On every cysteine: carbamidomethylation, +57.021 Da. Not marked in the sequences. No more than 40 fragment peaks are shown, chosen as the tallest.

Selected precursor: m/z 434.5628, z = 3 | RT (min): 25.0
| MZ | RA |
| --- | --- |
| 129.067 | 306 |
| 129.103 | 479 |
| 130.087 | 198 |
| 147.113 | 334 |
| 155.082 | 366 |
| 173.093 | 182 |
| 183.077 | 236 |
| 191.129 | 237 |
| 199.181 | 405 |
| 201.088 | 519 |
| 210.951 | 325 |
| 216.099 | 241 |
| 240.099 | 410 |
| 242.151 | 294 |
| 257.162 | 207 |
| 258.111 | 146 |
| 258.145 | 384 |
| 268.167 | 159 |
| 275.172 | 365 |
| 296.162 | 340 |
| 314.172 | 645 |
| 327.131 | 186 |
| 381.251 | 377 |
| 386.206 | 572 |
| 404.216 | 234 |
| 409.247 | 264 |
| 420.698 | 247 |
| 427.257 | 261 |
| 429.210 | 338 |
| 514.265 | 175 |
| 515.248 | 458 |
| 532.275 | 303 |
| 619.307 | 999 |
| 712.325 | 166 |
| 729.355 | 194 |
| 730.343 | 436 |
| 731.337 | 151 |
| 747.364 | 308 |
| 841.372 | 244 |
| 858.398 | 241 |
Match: EALIQQSQEQK [firm, 99%]
Modified residues: none
Calculated monoisotopic mass: 1300.6623 Da
Matched intensity: 75%
Cleavages seen: 9 of 10
Measured neutral mass: 1300.667 Da
Assignments:
619.307,y5
314.172,b3
386.206,y3-H2O
201.088,b2
129.103,y1-H2O
515.248,y4-NH3
730.343,y6-NH3
240.099,QE-H2O internal
258.145,y2-NH3
275.172,y2
296.162,b3-H2O
429.210,y7-H2O²⁺
147.113,y1
747.364,y6
532.275,y4
242.151,IQ internal
409.247,b4-H2O
427.257,b4
858.398,y7-NH3
216.099,QS internal
183.077,b2-H2O
404.216,y3
257.162,y2-H2O
130.087,y1-NH3
729.355,y6-H2O
173.093,a2
514.265,y4-H2O
258.111,QE internal

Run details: Species of origin: Homo sapiens. Proteolysis was carried out with trypsin. Tandem mass spectra were obtained by HCD.